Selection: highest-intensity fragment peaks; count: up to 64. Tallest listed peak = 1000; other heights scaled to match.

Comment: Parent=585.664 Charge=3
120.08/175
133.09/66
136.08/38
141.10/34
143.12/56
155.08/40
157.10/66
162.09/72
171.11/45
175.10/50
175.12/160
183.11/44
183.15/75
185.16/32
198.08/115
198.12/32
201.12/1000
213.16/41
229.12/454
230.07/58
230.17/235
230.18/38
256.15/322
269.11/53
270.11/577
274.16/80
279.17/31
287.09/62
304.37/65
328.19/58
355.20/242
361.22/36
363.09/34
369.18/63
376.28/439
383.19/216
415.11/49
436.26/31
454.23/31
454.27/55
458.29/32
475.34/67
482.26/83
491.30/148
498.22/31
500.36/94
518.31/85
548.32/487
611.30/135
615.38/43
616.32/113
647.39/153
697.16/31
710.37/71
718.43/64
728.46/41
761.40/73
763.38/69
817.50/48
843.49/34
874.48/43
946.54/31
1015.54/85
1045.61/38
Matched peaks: y1 +K(tmt) (376.28), y2 +D (491.30), y3 +G (548.32), y4 +V (647.39), y5 +A (718.43), y6 +V (817.50), y7 +E (946.54), y8 +V (1045.61), b2 +DI (229.12), b3 +V (328.19), b5 +PG (482.26), b7 +DI (710.37), a2 (201.12), a5 (454.27), internal-VA-CO (143.12), internal-PG (155.08), internal-VG (157.10), internal-VA (171.11), internal-IV-CO (185.16), internal-IV (213.16), internal-PGD (270.11), internal-VPGD (369.18), internal-PGDI (383.19), internal-PGDIVE (611.30), whole tag (230.17)
Top hit: DIVPGDIVEVAVGDK(tmt) [99%]
Modifications: a TMT 6/10/11-plex tag on K15; Calculated mass: 1753.9665 Da; Explained intensity: 62%; Backbone bonds with an ion: 11 of 14; Measured neutral mass: 1753.970 Da

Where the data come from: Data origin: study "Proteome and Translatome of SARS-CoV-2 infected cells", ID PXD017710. Sample from Homo sapiens. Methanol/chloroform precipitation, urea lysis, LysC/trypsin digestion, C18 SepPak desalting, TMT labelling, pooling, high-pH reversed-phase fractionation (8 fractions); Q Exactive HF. Recorded for this sample: run type: fraction series; material: cells; fraction: 1. Cleaved with trypsin. The measurements used Q Exactive HF as the mass spectrometer and HCD for fragmentation.